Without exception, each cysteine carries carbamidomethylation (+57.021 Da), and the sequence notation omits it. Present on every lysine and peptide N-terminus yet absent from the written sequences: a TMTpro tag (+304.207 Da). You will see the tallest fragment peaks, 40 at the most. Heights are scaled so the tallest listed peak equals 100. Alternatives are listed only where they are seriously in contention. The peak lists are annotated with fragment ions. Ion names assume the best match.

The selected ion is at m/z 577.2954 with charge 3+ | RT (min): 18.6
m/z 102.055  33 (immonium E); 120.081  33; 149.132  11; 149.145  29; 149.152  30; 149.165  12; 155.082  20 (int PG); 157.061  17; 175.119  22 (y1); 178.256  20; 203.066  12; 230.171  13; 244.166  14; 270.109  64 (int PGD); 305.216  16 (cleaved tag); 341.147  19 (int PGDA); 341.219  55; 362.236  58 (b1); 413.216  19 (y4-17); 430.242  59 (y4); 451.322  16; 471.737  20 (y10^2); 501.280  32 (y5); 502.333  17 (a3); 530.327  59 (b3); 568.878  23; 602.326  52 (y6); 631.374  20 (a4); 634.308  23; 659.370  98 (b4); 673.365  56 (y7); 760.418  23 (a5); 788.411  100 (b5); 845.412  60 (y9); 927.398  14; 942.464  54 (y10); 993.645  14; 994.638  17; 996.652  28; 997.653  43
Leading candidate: GPAEEPGDATAPGTR
Match confidence: 99%
PTMs: only the fixed ones
Molecular formula: C66[13C]7H117N19[15N]2O27
Calculated mass: 1728.8603 Da
Mass error: +2.3 ppm
Explained intensity: 68%
Residues whose order the peaks leave open: P2-A3, G7-D8, P12-T14

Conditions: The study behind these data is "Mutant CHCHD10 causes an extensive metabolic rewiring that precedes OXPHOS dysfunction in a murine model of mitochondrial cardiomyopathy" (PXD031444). Species of origin: Mus musculus. Sample details: material: heart. Proteolysis was carried out with trypsin. How were the spectra acquired? On Orbitrap Fusion Lumos, using HCD.